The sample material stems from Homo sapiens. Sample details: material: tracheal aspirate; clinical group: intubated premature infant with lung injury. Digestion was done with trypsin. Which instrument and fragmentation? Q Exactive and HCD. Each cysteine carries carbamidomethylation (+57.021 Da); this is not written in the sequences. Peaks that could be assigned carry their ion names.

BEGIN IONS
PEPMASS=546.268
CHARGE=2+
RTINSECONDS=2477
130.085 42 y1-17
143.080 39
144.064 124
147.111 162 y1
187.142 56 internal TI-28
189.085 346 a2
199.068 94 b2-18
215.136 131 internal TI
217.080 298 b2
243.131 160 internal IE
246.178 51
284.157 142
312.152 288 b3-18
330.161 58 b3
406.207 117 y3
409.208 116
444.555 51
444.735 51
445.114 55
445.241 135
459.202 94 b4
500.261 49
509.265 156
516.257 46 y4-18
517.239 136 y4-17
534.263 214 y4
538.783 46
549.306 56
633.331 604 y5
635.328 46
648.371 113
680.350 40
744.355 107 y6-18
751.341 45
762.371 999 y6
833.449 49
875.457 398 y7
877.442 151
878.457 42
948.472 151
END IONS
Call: DTIEVQQMK
Probability correct: 99%
Other contenders: none in contention
Calculated mass: 1090.5329 Da
Bonds covered: 6 of 8
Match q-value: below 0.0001
Stretches of unproven order: D1-T2, Q7-M8